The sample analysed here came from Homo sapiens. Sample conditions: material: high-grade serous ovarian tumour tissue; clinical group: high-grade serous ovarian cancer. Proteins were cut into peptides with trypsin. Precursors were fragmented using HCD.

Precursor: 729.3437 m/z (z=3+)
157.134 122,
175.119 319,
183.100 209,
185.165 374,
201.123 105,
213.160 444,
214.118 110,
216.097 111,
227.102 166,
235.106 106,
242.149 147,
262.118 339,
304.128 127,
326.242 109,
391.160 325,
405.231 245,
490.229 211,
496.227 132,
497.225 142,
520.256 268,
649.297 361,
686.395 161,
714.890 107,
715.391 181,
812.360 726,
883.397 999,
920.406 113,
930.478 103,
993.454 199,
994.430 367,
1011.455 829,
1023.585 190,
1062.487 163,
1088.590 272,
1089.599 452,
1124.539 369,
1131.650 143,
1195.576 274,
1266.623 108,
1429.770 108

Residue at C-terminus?
That is arginine (R).

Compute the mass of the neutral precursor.
First m/z − 1.00728, then × 3: 2185.009 Da.

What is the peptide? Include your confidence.
FNEVSSQQAAIQAYEDMVR (confidence 99%)

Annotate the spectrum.
883.397 (y7), 1011.455 (y8), 812.360 (y6), 1124.539 (y9), 994.430 (y8-NH3), 649.297 (y5), 262.118 (b2), 391.160 (b3), 175.119 (y1), 1195.576 (y10), 520.256 (y4), 405.231 (y3), 490.229 (b4), 993.454 (y8-H2O), 1062.487 (b10), 242.149 (internal-IQ), 497.225 (y8-H2O++), 920.406 (b8), 216.097 (internal-SQ), 1266.623 (y11), 235.106 (internal-AY)

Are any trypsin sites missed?
No missed sites.

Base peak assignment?
Peak m/z 883.397 -> y7: the last 7 residues (AYEDMVR), charge 1+.

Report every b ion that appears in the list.
b2, b3, b4, b8 and b10.